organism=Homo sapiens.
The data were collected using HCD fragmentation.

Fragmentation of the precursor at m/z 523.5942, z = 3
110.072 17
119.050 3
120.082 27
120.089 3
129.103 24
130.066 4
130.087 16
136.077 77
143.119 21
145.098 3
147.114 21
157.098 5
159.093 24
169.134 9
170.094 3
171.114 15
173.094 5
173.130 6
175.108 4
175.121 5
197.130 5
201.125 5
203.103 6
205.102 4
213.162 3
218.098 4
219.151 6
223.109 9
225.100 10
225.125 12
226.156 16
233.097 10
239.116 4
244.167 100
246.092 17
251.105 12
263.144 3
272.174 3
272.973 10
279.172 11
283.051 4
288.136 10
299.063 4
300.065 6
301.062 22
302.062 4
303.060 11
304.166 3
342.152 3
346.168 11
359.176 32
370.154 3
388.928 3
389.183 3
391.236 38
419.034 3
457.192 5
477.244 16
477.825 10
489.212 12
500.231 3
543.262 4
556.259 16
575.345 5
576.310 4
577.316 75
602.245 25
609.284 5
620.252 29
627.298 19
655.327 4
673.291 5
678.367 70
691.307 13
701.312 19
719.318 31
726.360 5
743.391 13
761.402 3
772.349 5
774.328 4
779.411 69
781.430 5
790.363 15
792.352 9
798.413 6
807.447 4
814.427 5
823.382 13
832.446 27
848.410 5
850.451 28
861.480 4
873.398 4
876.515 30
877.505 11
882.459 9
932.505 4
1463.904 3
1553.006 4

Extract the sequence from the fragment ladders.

Precursor at m/z 523.5942 and 3+, hence neutral mass 1567.761 Da.

y ladder (C-terminus first), start = water + proton (19.018):
y1 147.114: +128.096 = K
y2 244.167: +97.053 = P
y3 391.236: +147.069 = F
y4 577.316: +186.080 = W
y5 678.367: +101.051 = T
y6 779.411: +101.044 = T
y7 850.451: +71.040 = A
Step from the final y ion to the whole peptide (MH+): 718.32 = unidentified residues

For the b series, read from the N-terminus and start from a proton (1.007):
b2 251.105: +250.098 = a gap (could be S + Y, in either order)
b4 489.212: +238.107 = a gap (could be H + T, in either order)
b5 620.252: +131.040 = M
b6 719.318: +99.066 = V
b7 790.363: +71.045 = A

What the steps support is <250.098><238.107>MVATTWFPK; they leave the rest open.

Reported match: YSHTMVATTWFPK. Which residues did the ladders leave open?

250.098 = YS (calculated 250.095)
238.107 = HT (calculated 238.107)
Whole peptide: calculated 1567.749 Da, measured 1567.761.

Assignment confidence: near certain, 99%
Fragment ions: 244.167 = y2, 136.077 = immonium Y, 577.316 = y4, 678.367 = y5, 779.411 = y6, 391.236 = y3, 719.318 = b6, 620.252 = b5, 850.451 = y7, 120.082 = immonium F, 832.446 = y7-H2O, 602.245 = b5-H2O, 129.103 = y1-H2O, 159.093 = immonium W, 143.119 = VA-CO internal, 147.114 = y1, 701.312 = b6-H2O, 110.072 = immonium H, 130.087 = y1-NH3, 226.156 = y2-H2O, 790.363 = b7, 171.114 = VA internal, 489.212 = b4, 251.105 = b2, 288.136 = TW internal, 225.100 = SH internal, 233.097 = TM internal, 223.109 = a2, 203.103 = TT internal, 173.094 = AT internal, 772.349 = b7-H2O, 457.192 = SHTM internal, 873.398 = b8-H2O, 175.108 = TT-CO internal, 205.102 = TM-CO internal, 239.116 = HT internal, 370.154 = b3-H2O, 145.098 = AT-CO internal, 389.183 = TTW internal, 761.402 = y6-H2O